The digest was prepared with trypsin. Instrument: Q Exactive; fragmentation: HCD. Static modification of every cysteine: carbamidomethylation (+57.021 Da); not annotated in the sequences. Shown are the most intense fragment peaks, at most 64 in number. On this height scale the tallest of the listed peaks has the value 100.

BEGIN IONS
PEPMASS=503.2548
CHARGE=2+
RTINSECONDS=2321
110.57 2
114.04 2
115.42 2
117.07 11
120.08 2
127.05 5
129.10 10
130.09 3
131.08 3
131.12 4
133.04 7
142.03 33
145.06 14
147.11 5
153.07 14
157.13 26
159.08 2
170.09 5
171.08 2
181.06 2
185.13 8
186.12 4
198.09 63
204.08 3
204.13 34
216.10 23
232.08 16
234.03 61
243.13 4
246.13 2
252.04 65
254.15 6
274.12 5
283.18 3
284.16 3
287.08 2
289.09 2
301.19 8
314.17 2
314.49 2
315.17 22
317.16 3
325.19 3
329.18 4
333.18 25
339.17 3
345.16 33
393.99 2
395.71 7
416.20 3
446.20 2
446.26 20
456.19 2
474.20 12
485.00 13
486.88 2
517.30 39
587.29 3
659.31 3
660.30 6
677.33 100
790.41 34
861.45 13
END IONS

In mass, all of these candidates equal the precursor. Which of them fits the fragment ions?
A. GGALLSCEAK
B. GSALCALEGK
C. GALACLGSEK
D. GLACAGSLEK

B

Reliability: 99%
Interpreted peaks: y1 +K = 147.11, y2 +G = 204.13, y3 +E = 333.18, y4 +L = 446.26, y5 +A = 517.30, y6 +C = 677.33, y6^2 = 339.17, y7 +L = 790.41, y7^2 = 395.71, y8 +A = 861.45, b2 +GS = 145.06, b3 +A = 216.10, b4 +L = 329.18, y1-H2O = 129.10, y1-NH3 = 130.09, y2-H2O = 186.12, y3-H2O = 315.17, y6-H2O = 659.31, y6-NH3 = 660.30, b2-H2O = 127.05, b3-H2O = 198.09, a2 = 117.07, a4 = 301.19, internal SA-CO = 131.08, internal AL-CO = 157.13, internal SA = 159.08, internal AL = 185.13, internal CA-CO = 204.08, internal CA = 232.08, internal LE = 243.13, internal LC-CO = 246.13, internal LC = 274.12, internal ALE = 314.17, internal ALC = 345.16, internal ALCA = 416.20, internal CALE = 474.20, immonium C(cam) = 133.04